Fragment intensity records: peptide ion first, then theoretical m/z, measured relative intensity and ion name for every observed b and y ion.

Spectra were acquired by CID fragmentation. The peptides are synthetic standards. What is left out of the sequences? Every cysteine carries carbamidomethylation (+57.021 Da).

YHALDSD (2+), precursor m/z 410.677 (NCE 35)
| 134.045 | 330 | y1
| 221.077 | 420 | y2
| 300.642 | 20 | b5(2+)
| 301.130 | 110 | b2
| 336.104 | 210 | y3
| 344.158 | 160 | b6(2+)
| 372.167 | 100 | b3
| 449.188 | 50 | y4
| 485.251 | 400 | b4
| 520.225 | 60 | y5
| 600.278 | 690 | b5
| 687.310 | 1000 | b6

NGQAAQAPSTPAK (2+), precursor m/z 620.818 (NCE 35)
| 300.130 | 180 | b3
| 315.203 | 370 | y3
| 336.190 | 20 | y7(2+)
| 371.167 | 170 | b4
| 416.250 | 50 | y4
| 442.204 | 130 | b5
| 471.256 | 30 | y10(2+)
| 503.282 | 20 | y5
| 535.285 | 170 | y11(2+)
| 563.796 | 60 | y12(2+)
| 570.263 | 220 | b6
| 600.335 | 1000 | y6
| 641.300 | 280 | b7
| 671.372 | 580 | y7
| 738.353 | 20 | b8
| 799.431 | 450 | y8
| 825.385 | 30 | b9
| 870.468 | 420 | y9
| 926.433 | 220 | b10
| 941.505 | 420 | y10
| 1069.564 | 10 | y11
| 1094.522 | 50 | b12

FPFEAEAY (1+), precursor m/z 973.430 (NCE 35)
| 392.197 | 50 | b3
| 521.239 | 220 | b4
| 582.241 | 30 | y5
| 592.277 | 270 | b5
| 721.319 | 760 | b6
| 729.309 | 30 | y6
| 792.356 | 1000 | b7
| 826.362 | 70 | y7

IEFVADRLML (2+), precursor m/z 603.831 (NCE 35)
| 243.134 | 170 | b2
| 263.142 | 160 | y2
| 359.699 | 50 | y6(2+)
| 376.226 | 70 | y3
| 390.202 | 100 | b3
| 409.234 | 20 | y7(2+)
| 416.222 | 30 | b7(2+)
| 472.764 | 490 | b8(2+)
| 482.768 | 110 | y8(2+)
| 489.271 | 180 | b4
| 532.328 | 110 | y4
| 538.284 | 1000 | b9(2+)
| 547.289 | 200 | y9(2+)
| 560.308 | 230 | b5
| 647.354 | 120 | y5
| 675.335 | 20 | b6
| 718.392 | 260 | y6
| 817.460 | 120 | y7
| 831.436 | 80 | b7
| 944.520 | 520 | b8
| 964.528 | 350 | y8
| 1075.560 | 190 | b9
| 1093.571 | 10 | y9

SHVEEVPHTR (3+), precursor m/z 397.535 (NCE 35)
| 175.119 | 20 | y1
| 207.116 | 180 | y3(2+)
| 225.098 | 560 | b2
| 255.643 | 880 | y4(2+)
| 276.167 | 130 | y2
| 291.630 | 20 | b5(2+)
| 305.177 | 320 | y5(2+)
| 324.167 | 170 | b3
| 341.164 | 30 | b6(2+)
| 369.698 | 70 | y6(2+)
| 413.226 | 210 | y3
| 434.220 | 130 | y7(2+)
| 453.209 | 60 | b4
| 458.220 | 50 | b8(2+)
| 483.754 | 600 | y8(2+)
| 510.278 | 1000 | y4
| 552.283 | 10 | y9(2+)
| 582.252 | 480 | b5
| 609.347 | 60 | y5
| 681.320 | 230 | b6
| 738.389 | 130 | y6
| 867.432 | 10 | y7

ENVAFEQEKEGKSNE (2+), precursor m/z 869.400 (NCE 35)
| 349.135 | 137 | y3
| 396.198 | 294 | y7(2+)
| 534.252 | 549 | y5
| 561.267 | 196 | b5
| 631.288 | 196 | b11(2+)
| 662.804 | 78 | y11(2+)
| 695.336 | 118 | b12(2+)
| 698.323 | 196 | y12(2+)
| 738.852 | 1000 | b13(2+)
| 747.857 | 765 | y13(2+)
| 791.389 | 765 | y7
| 795.873 | 392 | b14(2+)
| 804.879 | 451 | y14(2+)
| 818.368 | 59 | b7
| 920.432 | 177 | y8
| 947.411 | 118 | b8
| 1048.491 | 784 | y9
| 1075.505 | 59 | b9
| 1177.533 | 804 | y10
| 1204.548 | 235 | b10
| 1261.570 | 216 | b11
| 1324.602 | 608 | y11
| 1389.664 | 274 | b12
| 1395.639 | 118 | y12

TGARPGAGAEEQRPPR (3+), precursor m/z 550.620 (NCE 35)
| 175.119 | 60 | y1
| 185.116 | 30 | y3(2+)
| 230.114 | 20 | b3
| 263.166 | 20 | y4(2+)
| 272.172 | 30 | y2
| 327.196 | 650 | y5(2+)
| 334.677 | 20 | b8(2+)
| 369.224 | 410 | y3
| 370.196 | 90 | b9(2+)
| 386.215 | 170 | b4
| 391.717 | 260 | y6(2+)
| 434.717 | 50 | b10(2+)
| 456.238 | 20 | y7(2+)
| 483.267 | 30 | b5
| 491.757 | 30 | y8(2+)
| 499.239 | 60 | b11(2+)
| 520.268 | 40 | y9(2+)
| 525.326 | 30 | y4
| 540.289 | 30 | b6
| 555.786 | 10 | y10(2+)
| 584.297 | 50 | y11(2+)
| 611.326 | 40 | b7
| 632.823 | 1000 | y12(2+)
| 641.318 | 340 | b13(2+)
| 653.384 | 30 | y5
| 668.347 | 90 | b8
| 710.874 | 10 | y13(2+)
| 738.371 | 90 | b15(2+)
| 739.385 | 150 | b9
| 782.427 | 10 | y6
| 868.427 | 230 | b10
| 997.470 | 280 | b11
| 1125.528 | 20 | b12

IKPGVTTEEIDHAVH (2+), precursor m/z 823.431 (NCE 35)
| 463.241 | 50 | y4
| 576.270 | 10 | y10(2+)
| 578.268 | 20 | y5
| 691.352 | 20 | y6
| 696.362 | 30 | b13(2+)
| 697.424 | 20 | b7
| 702.841 | 1000 | y13(2+)
| 745.896 | 110 | b14(2+)
| 766.889 | 30 | y14(2+)
| 949.437 | 10 | y8
| 1050.485 | 30 | y9
| 1068.594 | 10 | b10
| 1151.533 | 60 | y10
| 1183.620 | 70 | b11
| 1250.601 | 40 | y11
| 1320.679 | 10 | b12
| 1391.717 | 20 | b13
| 1404.675 | 90 | y13
| 1490.785 | 80 | b14